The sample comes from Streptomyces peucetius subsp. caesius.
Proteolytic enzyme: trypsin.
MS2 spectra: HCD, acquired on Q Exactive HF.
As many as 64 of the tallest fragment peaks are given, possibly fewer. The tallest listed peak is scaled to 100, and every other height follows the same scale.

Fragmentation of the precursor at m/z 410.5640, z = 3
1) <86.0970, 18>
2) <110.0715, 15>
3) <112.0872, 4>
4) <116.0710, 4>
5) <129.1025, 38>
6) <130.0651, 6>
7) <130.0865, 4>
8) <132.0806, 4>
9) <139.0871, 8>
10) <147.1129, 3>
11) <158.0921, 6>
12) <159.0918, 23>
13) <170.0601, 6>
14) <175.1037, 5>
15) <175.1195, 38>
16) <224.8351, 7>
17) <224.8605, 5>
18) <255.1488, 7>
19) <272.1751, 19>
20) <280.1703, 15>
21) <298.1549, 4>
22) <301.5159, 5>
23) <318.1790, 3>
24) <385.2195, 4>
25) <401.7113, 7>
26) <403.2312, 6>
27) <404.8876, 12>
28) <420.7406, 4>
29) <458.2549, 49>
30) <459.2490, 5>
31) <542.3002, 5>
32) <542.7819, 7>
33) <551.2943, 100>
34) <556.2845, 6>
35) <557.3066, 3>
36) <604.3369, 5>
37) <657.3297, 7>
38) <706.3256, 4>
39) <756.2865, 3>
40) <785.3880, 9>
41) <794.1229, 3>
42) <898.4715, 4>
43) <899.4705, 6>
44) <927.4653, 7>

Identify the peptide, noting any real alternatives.
KWLQDRVER
Confidence: 99%

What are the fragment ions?
551.2943,y8++
458.2549,y7++
175.1195,y1
159.0918,Imm-W
86.0970,Imm-L/I
280.1703,y4++
404.8876,parent-NH3+++
785.3880,y6-NH3
401.7113,y6++
542.7819,y8-NH3++
657.3297,y5-NH3
158.0921,b2++
403.2312,y3
542.3002,y4-NH3
112.0872,Imm-R-NH3
898.4715,y7-NH3
385.2195,y3-H2O
298.1549,b2-NH3

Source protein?
Multifunctional oxoglutarate decarboxylase/oxoglutarate dehydrogenase thiamine pyrophosphate-binding subunit/dihydrolipoyllysine-residue succinyltransferase subunit (OGH68_24680, A0ABY6IBF5), residues 504 to 512.

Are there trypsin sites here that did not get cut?
2, C-terminal to K1 and R6.